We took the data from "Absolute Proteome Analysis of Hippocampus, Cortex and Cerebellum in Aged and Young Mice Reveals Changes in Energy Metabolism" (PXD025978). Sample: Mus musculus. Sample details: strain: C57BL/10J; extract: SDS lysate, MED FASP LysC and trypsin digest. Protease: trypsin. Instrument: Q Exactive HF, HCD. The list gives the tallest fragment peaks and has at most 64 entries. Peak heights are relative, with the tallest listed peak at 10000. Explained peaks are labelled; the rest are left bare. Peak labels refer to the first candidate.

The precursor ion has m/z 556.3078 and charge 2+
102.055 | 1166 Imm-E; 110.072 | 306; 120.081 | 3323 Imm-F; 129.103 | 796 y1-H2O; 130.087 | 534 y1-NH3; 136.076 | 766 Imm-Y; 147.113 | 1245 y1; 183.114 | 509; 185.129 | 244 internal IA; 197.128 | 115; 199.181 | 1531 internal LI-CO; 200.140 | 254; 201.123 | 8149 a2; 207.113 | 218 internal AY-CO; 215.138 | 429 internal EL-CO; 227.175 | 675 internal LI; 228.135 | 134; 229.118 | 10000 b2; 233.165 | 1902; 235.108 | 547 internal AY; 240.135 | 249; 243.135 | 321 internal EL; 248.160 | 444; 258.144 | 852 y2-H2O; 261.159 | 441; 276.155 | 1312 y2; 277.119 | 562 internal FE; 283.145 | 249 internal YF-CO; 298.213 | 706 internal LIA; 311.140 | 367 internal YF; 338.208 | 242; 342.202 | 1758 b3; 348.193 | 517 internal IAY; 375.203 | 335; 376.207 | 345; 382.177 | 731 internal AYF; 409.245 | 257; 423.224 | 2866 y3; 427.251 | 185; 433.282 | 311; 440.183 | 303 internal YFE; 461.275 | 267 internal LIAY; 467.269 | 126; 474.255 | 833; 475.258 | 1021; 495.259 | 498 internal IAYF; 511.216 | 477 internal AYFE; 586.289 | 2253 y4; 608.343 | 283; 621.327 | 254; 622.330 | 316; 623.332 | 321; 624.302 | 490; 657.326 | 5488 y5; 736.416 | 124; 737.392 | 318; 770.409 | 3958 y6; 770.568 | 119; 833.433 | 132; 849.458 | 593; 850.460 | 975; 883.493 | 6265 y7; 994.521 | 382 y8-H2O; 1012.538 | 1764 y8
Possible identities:
1) VELIAYFEK | 99%
PTMs: none; Monoisotopic mass: 1110.5961 Da; Matched intensity: 84%; Bonds covered: 8 of 8; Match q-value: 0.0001; Order not fixed by the main ion series: none